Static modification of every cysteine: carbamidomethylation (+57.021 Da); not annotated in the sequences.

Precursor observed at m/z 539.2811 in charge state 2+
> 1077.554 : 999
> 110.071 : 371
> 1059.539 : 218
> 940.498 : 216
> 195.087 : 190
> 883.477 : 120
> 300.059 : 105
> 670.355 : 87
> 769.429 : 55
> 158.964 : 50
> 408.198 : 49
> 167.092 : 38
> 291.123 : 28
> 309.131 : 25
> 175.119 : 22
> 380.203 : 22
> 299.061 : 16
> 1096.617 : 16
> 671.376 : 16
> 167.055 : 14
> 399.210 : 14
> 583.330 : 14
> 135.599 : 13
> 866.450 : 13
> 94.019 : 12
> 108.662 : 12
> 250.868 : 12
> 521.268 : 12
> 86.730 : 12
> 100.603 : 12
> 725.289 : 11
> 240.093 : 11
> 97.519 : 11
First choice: HGNVSALHSR
P(correct): 0.99
Modified residues: none; Molecular formula: C44H72N18O14; Theoretical neutral mass: 1076.5475 Da; Error: +0.1 ppm; Share of listed intensity explained: 80%; Bond coverage: 7 of 9; Residues whose order the peaks leave open: A6-L7, H8-S9
Assigned peaks: immonium H at 110.071 | a2 at 167.092 | y1 at 175.119 | b2 at 195.087 | b3-H2O at 291.123 | b3 at 309.131 | a4 at 380.203 | y3 at 399.210 | b4 at 408.198 | y5 at 583.330 | y6 at 670.355 | y7 at 769.429 | y8-NH3 at 866.450 | y8 at 883.477 | y9 at 940.498 | prec at 1077.554

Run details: Source species: Arabidopsis thaliana. Conditions of this sample: strain: Col-0; material: root; treatment: biotin 150 µM, 1 h; extract: streptavidin pull-down of biotinylated proteins. Enzyme used for proteolysis: trypsin. Data were collected on Q Exactive HF. Where isotope peaks gave a fragment's charge, it was converted to its singly charged m/z.